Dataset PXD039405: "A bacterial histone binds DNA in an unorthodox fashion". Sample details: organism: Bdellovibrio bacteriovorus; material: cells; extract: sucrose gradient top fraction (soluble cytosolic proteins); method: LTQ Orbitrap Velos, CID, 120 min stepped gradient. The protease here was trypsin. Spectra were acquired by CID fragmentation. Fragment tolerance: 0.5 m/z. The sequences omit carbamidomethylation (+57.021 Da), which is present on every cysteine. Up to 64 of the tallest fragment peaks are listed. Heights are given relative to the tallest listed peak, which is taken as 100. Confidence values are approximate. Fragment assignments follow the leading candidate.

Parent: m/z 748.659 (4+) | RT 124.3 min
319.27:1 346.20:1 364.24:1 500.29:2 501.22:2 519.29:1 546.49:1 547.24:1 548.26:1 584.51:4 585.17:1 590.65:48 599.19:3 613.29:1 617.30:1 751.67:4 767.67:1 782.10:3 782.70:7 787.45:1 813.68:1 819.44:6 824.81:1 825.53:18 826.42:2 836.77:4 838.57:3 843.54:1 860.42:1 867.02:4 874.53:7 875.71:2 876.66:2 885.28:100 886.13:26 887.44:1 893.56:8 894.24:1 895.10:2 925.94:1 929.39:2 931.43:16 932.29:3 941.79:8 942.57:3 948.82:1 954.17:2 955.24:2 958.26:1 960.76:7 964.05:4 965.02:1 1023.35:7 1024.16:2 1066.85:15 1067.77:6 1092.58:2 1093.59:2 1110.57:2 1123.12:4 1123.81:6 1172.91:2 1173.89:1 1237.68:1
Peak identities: 885.28 = y16++, 590.65 = y16+++, 825.53 = y22+++ or b23-H2O+++, 931.43 = y25+++, 1066.85 = y19++, 893.56 = y24+++, 941.79 = y17++, 1023.35 = y18++, 836.77 = y15++, 751.67 = y13++, 1123.12 = y20++, 1110.57 = b10
Match: LSNGFEVISYIPGIGHNLQEHSVVLIR (confidence 0.99)
Mods: none
Calculated mass: 2990.5978 Da
Share of listed intensity explained: 62%
Bond coverage: 9 of 26
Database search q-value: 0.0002
Protein: Small ribosomal subunit protein uS12 (rpsL, Q6MJ11)
Order taken from the database: L1-S2, G4-V7, G13-I14, G15-R27